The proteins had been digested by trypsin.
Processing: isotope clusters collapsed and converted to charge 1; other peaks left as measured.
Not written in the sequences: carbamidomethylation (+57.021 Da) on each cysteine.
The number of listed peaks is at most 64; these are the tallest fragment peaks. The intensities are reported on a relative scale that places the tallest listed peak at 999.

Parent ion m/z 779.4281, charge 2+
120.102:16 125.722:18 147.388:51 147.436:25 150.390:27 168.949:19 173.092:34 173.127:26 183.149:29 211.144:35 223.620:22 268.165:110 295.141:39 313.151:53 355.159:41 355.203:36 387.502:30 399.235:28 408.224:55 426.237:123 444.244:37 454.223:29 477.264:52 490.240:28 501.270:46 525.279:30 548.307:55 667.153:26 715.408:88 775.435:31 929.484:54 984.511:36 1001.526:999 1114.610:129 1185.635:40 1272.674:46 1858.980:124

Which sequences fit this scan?
ATISALPEQVATQTK
Reliability: 0.99

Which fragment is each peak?
173.092: b(2) | 183.149: internal LP-CO | 211.144: internal LP | 268.165: b(3)-H2O | 355.159: internal PEQ | 355.203: b(4)-H2O | 426.237: b(5)-H2O | 444.244: b(5) | 477.264: y(4) | 501.270: y(9)++ | 548.307: y(5) | 775.435: y(7) | 984.511: y(9)-NH3 | 1001.526: y(9) | 1114.610: y(10) | 1185.635: y(11) | 1272.674: y(12)